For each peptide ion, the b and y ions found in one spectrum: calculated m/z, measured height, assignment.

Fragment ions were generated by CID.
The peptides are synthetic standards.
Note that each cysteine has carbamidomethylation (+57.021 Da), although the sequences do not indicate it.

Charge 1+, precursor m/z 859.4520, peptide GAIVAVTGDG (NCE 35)
<peaks>
[341.218, 30] (b4)
[349.135, 20] (y4)
[412.255, 180] (b5)
[448.204, 50] (y5)
[511.324, 549] (b6)
[519.241, 100] (y6)
[612.372, 500] (b7)
[618.309, 80] (y7)
[669.393, 310] (b8)
[731.393, 50] (y8)
[784.420, 999] (b9)
</peaks>

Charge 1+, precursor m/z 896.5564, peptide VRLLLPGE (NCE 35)
<peaks>
[256.177, 60] (b2)
[302.135, 250] (y3)
[369.261, 120] (b3)
[415.219, 110] (y4)
[482.345, 410] (b4)
[595.429, 999] (b5)
[692.482, 20] (b6)
[749.503, 370] (b7)
[797.488, 80] (y7)
</peaks>

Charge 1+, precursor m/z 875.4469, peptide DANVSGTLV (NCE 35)
<peaks>
[301.114, 20] (b3)
[400.183, 30] (b4)
[476.271, 110] (y5)
[487.215, 70] (b5)
[544.236, 50] (b6)
[575.340, 120] (y6)
[645.284, 230] (b7)
[689.383, 100] (y7)
[758.368, 999] (b8)
[760.420, 20] (y8)
</peaks>

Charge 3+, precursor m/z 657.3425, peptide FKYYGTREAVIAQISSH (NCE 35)
<peaks>
[243.109, 10] (y2)
[276.171, 70] (b2)
[330.141, 30] (y3)
[439.234, 50] (b3)
[443.225, 30] (y4)
[558.777, 30] (b9 2+)
[571.283, 30] (y5)
[602.297, 30] (b4)
[608.311, 110] (b10 2+)
[642.321, 90] (y6)
[664.854, 40] (b11 2+)
[684.865, 90] (y13 2+)
[700.372, 80] (b12 2+)
[755.405, 90] (y7)
[764.401, 60] (b13 2+)
[766.397, 260] (y14 2+)
[820.943, 30] (b14 2+)
[847.928, 999] (y15 2+)
[854.473, 20] (y8)
[864.459, 20] (b15 2+)
[907.975, 50] (b16 2+)
[1054.553, 20] (y10)
[1215.616, 20] (b10)
</peaks>

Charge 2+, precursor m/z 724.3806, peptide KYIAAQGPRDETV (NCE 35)
<peaks>
[292.166, 111] (b2)
[338.195, 22] (b6 2+)
[387.193, 89] (y7 2+)
[463.203, 89] (y4)
[476.287, 289] (b4)
[493.283, 111] (b9 2+)
[522.259, 44] (y10 2+)
[547.324, 266] (b5)
[550.796, 355] (b10 2+)
[578.801, 222] (y11 2+)
[615.317, 311] (b11 2+)
[619.305, 222] (y5)
[660.333, 333] (y12 2+)
[665.841, 999] (b12 2+)
[675.382, 777] (b6)
[716.357, 266] (y6)
[732.404, 67] (b7)
[773.379, 843] (y7)
[901.437, 289] (y8)
[972.474, 666] (y9)
[985.558, 22] (b9)
[1043.512, 932] (y10)
[1100.585, 133] (b10)
[1156.596, 577] (y11)
[1229.627, 22] (b11)
[1319.659, 555] (y12)
</peaks>

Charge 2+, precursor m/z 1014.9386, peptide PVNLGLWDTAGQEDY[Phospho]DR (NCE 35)
<peaks>
[311.171, 80] (b3)
[424.255, 90] (b4)
[481.277, 70] (b5)
[517.185, 40] (y8 2+)
[533.176, 160] (y3)
[567.709, 100] (y9 2+)
[594.361, 150] (b6)
[625.222, 20] (y10 2+)
[648.203, 230] (y4)
[718.262, 40] (y11 2+)
[774.804, 40] (y12 2+)
[777.245, 80] (y5)
[780.440, 210] (b7)
[803.315, 30] (y13 2+)
[859.857, 80] (y14 2+)
[895.467, 410] (b8)
[905.304, 30] (y6)
[916.878, 260] (y15 2+)
[962.325, 999] (y7)
[966.412, 180] (y16 2+)
[996.515, 859] (b9)
[1033.362, 440] (y8)
[1067.552, 140] (b10)
[1124.573, 40] (b11)
[1134.410, 729] (y9)
[1249.437, 759] (y10)
[1252.632, 180] (b12)
[1381.675, 110] (b13)
[1435.516, 899] (y11)
[1496.702, 90] (b14)
[1548.600, 200] (y12)
[1605.622, 370] (y13)
[1718.706, 120] (y14)
[1739.731, 40] (b15)
[1832.749, 50] (y15)
[1854.758, 90] (b16)
</peaks>

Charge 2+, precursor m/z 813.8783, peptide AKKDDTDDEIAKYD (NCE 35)
<peaks>
[297.108, 50] (y2)
[328.234, 20] (b3)
[387.685, 20] (b7 2+)
[425.203, 120] (y3)
[427.201, 30] (y7 2+)
[443.261, 70] (b4)
[484.714, 20] (y8 2+)
[496.240, 120] (y4)
[509.720, 20] (b9 2+)
[535.238, 30] (y9 2+)
[558.288, 140] (b5)
[566.262, 80] (b10 2+)
[601.780, 100] (b11 2+)
[609.324, 80] (y5)
[650.265, 70] (y11 2+)
[659.336, 30] (b6)
[665.828, 320] (b12 2+)
[714.312, 280] (y12 2+)
[738.367, 999] (y6)
[747.360, 849] (b13 2+)
[774.363, 220] (b7)
[778.360, 230] (y13 2+)
[853.394, 150] (y7)
[889.390, 200] (b8)
[968.421, 20] (y8)
[1018.432, 110] (b9)
[1069.468, 180] (y9)
[1131.516, 350] (b10)
[1184.495, 130] (y10)
[1202.554, 400] (b11)
[1299.522, 80] (y11)
[1330.649, 50] (b12)
[1427.617, 70] (y12)
</peaks>

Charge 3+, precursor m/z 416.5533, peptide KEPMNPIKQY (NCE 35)
<peaks>
[182.081, 110] (y1)
[243.623, 30] (b4 2+)
[258.145, 10] (b2)
[300.644, 280] (b5 2+)
[310.140, 20] (y2)
[324.689, 999] (y5 2+)
[349.171, 90] (b6 2+)
[355.198, 30] (b3)
[381.711, 90] (y6 2+)
[405.713, 290] (b7 2+)
[438.235, 220] (y3)
[469.760, 10] (b8 2+)
[486.238, 200] (b4)
[495.758, 30] (y8 2+)
[533.789, 330] (b9 2+)
[551.319, 130] (y4)
[560.279, 10] (y9 2+)
[600.281, 280] (b5)
[648.372, 390] (y5)
[938.513, 10] (b8)
</peaks>

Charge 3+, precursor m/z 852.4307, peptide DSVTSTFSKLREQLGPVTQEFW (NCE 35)
<peaks>
[352.166, 60] (y2)
[403.182, 10] (b4)
[481.208, 20] (y3)
[591.262, 20] (b6)
[609.267, 30] (y4)
[611.825, 40] (b11 2+)
[676.346, 40] (b12 2+)
[710.314, 150] (y5)
[738.330, 40] (b7)
[740.376, 90] (b13 2+)
[745.375, 10] (y12 2+)
[796.918, 300] (b14 2+)
[801.917, 20] (y13 2+)
[809.383, 30] (y6)
[825.362, 200] (b8)
[865.965, 20] (y14 2+)
[906.436, 70] (y7)
[909.481, 30] (y15 2+)
[923.489, 579] (b17 2+)
[963.457, 130] (y8)
[974.013, 200] (b18 2+)
[983.015, 40] (y16 2+)
[1033.539, 30] (y17 2+)
[1038.042, 240] (b19 2+)
[1076.541, 30] (y9)
[1077.055, 80] (y18 2+)
[1102.563, 699] (b20 2+)
[1127.579, 120] (y19 2+)
[1176.098, 999] (b21 2+)
[1177.113, 549] (y20 2+)
[1333.642, 20] (y11)
</peaks>

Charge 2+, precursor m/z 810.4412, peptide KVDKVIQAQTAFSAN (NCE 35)
<peaks>
[291.130, 70] (y3)
[343.198, 120] (b3)
[406.255, 10] (b7 2+)
[438.198, 230] (y4)
[471.293, 170] (b4)
[505.803, 20] (b9 2+)
[509.235, 80] (y5)
[570.361, 240] (b5)
[591.846, 110] (b11 2+)
[610.283, 300] (y6)
[639.346, 90] (y12 2+)
[665.380, 529] (b12 2+)
[683.445, 569] (b6)
[708.896, 380] (b13 2+)
[738.342, 420] (y7)
[744.414, 999] (b14 2+)
[746.394, 80] (y14 2+)
[882.541, 460] (b8)
[937.437, 320] (y9)
[1010.599, 549] (b9)
[1050.521, 160] (y10)
[1111.647, 240] (b10)
[1149.590, 30] (y11)
[1182.684, 460] (b11)
[1277.685, 100] (y12)
[1329.753, 240] (b12)
[1392.712, 40] (y13)
[1416.785, 20] (b13)
[1491.780, 30] (y14)
</peaks>

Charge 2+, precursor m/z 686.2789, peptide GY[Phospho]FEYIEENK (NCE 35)
<peaks>
[261.156, 100] (y2)
[301.058, 260] (b2)
[390.198, 130] (y3)
[448.127, 240] (b3)
[519.241, 999] (y4)
[536.253, 20] (y8 2+)
[577.169, 480] (b4)
[632.325, 699] (y5)
[657.768, 210] (y9 2+)
[740.233, 450] (b5)
[795.388, 819] (y6)
[853.317, 729] (b6)
[924.431, 290] (y7)
[982.359, 190] (b7)
[1071.499, 420] (y8)
[1111.402, 130] (b8)
[1225.445, 70] (b9)
</peaks>

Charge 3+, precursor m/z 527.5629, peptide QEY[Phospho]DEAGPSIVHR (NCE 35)
<peaks>
[156.593, 10] (y2 2+)
[175.119, 110] (y1)
[206.127, 20] (y3 2+)
[258.108, 40] (b2)
[262.669, 20] (y4 2+)
[306.185, 20] (y5 2+)
[312.178, 120] (y2)
[354.711, 669] (y6 2+)
[383.222, 979] (y7 2+)
[411.246, 280] (y3)
[418.741, 519] (y8 2+)
[483.262, 360] (y9 2+)
[501.138, 999] (b3)
[524.330, 40] (y4)
[540.775, 150] (y10 2+)
[611.362, 130] (y5)
[616.165, 30] (b4)
[662.290, 450] (y11 2+)
[703.785, 130] (b12 2+)
[708.415, 120] (y6)
[726.811, 100] (y12 2+)
[745.208, 20] (b5)
[765.437, 60] (y7)
[816.245, 30] (b6)
[836.474, 30] (y8)
[873.266, 40] (b7)
</peaks>

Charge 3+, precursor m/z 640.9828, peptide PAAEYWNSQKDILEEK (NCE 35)
<peaks>
[240.134, 40] (b3)
[276.155, 40] (y2)
[369.177, 30] (b4)
[405.198, 10] (y3)
[437.748, 10] (y7 2+)
[518.282, 40] (y4)
[532.240, 30] (b5)
[545.293, 40] (y9 2+)
[602.314, 60] (y10 2+)
[631.366, 80] (y5)
[645.791, 20] (b11 2+)
[695.354, 100] (y11 2+)
[702.333, 30] (b12 2+)
[718.320, 40] (b6)
[746.393, 60] (y6)
[758.875, 20] (b13 2+)
[776.886, 250] (y12 2+)
[823.396, 70] (b14 2+)
[832.362, 50] (b7)
[841.407, 170] (y13 2+)
[874.488, 40] (y7)
[876.926, 999] (y14 2+)
[887.918, 20] (b15 2+)
[912.444, 460] (y15 2+)
[919.394, 10] (b8)
[1047.453, 20] (b9)
[1089.579, 20] (y9)
[1203.622, 10] (y10)
</peaks>